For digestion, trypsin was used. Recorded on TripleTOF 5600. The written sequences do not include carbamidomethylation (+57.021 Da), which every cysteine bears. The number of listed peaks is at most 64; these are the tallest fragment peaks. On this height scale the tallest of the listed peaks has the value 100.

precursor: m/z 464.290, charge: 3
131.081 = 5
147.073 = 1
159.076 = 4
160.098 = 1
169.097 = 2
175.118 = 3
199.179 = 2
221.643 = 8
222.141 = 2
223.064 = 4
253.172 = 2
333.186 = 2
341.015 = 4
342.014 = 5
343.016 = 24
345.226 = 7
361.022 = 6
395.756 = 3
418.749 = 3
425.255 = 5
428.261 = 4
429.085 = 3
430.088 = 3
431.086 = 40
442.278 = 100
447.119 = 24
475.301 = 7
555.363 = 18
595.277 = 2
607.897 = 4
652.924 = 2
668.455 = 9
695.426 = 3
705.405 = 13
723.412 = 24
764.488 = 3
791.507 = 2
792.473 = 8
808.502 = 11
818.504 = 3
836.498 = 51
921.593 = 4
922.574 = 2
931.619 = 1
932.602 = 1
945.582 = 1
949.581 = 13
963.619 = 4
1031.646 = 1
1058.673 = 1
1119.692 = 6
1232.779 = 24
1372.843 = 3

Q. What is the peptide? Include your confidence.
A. SALRPPTILPAVR
Posterior probability: 99%

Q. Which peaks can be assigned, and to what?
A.
  175.12 y1
  345.23 y3
  442.28 y4
  221.64 y4(2+)
  555.36 y5
  668.46 y6
  1119.69 y10
  1232.78 y11
  159.08 b2
  428.26 b4
  723.41 b7
  836.50 b8
  418.75 b8(2+)
  949.58 b9
  475.30 b9(2+)
  425.26 y4-NH3
  945.58 y9-H2O
  607.90 y11-H2O(2+)
  705.41 b7-H2O
  818.50 b8-H2O
  131.08 a2
  808.50 a8
  921.59 a9
  169.10 internal PA

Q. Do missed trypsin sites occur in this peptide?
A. None were missed.

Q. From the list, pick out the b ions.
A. b2, b4, b7, b8 and b9.

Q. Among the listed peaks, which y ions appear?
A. y1, y3, y4, y5, y6, y10 and y11.

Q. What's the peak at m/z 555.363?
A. The annotation at m/z 555.363 is y5, which stands for the last 5 residues (LPAVR), charge 1+.